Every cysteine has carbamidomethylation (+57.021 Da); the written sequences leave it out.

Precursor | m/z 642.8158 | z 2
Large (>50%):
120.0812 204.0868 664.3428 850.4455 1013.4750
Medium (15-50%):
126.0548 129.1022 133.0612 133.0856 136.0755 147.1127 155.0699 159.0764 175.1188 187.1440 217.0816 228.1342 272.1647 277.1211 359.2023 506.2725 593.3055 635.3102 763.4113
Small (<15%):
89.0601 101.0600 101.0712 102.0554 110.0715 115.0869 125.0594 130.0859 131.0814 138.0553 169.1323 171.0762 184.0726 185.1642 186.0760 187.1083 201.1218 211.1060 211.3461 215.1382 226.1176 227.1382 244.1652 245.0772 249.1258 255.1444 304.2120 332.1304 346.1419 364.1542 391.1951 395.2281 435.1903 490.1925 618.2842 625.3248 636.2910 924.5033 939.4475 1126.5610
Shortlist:
- SAIM[Dioxidation]SVASFSPR 45%
- SALM[Dioxidation]SVASFSPR 45%
Ion assignments (top candidate): 120.0812 -> imm. F, 131.0814 -> a_2, 159.0764 -> b_2, 175.1188 -> y_1, 187.1083 -> int SV, 244.1652 -> a_3, 249.1258 -> int IM[Dioxidation]-CO, 255.1444 -> y_2-NH3, 272.1647 -> b_3, 277.1211 -> int IM[Dioxidation], 346.1419 -> int IM[Dioxidation]S-H2O, 359.2023 -> y_3, 364.1542 -> int IM[Dioxidation]S, 435.1903 -> b_4, 506.2725 -> y_4, 593.3055 -> y_5, 664.3428 -> y_6, 763.4113 -> y_7, 850.4455 -> y_8, 1013.4750 -> b_10, 1126.5610 -> y_10

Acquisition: The sample material stems from Stylophora pistillata. Experimental condition: material: skeleton organic matrix; extract: water-insoluble organic matrix (ISOM). Digestion enzyme: trypsin. The experiment used Orbitrap Fusion Lumos as its mass spectrometer.